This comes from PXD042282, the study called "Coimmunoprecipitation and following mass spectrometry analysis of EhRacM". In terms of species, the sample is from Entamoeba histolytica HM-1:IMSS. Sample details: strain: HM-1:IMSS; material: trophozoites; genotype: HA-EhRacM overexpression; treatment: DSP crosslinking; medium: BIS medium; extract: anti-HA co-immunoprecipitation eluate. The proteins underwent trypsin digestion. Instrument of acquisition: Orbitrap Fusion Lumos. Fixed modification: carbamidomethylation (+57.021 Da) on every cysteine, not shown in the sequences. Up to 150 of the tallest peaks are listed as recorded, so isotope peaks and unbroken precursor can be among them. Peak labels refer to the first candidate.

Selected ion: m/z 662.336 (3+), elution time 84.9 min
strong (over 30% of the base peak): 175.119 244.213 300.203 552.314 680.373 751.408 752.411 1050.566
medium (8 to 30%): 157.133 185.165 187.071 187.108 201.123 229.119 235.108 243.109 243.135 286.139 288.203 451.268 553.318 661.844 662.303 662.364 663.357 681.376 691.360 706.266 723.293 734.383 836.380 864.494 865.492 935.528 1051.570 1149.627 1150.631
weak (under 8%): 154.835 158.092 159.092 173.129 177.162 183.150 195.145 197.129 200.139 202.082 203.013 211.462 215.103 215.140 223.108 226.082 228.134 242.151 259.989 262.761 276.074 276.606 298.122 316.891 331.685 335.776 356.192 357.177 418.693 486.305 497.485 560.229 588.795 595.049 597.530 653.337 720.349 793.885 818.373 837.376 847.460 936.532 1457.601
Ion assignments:
y1-NH3	158.092
y1	175.119
int. DA	187.071
int. VD-CO	187.108
int. VD	215.103
a2	223.108
int. QL	242.151
int. NQ	243.109
int. VDA	286.139
y2	288.203
y5-H2O 2+	331.685
int. NQL	356.192
y3	451.268
y4	552.314
y4 13C	553.318
y5	680.373
y5 13C	681.376
b6-NH3	706.266
b6	723.293
y6-NH3	734.383
y6	751.408
y6 13C	752.411
b7-H2O	818.373
b7	836.380
b7 13C	837.376
y7-NH3	847.460
y7	864.494
y7 13C	865.492
y8	935.528
y8 13C	936.532
y9	1050.566
y9 13C	1051.570
y10	1149.627
y10 13C	1150.631
Top hit: YSTENQLVDALAQTYLR (confidence 99%)
Mods: none
Molecular formula: C87H137N23O30
Precursor neutral mass: 1983.986 Da
Residues whose order the peaks leave open: Y1-Q6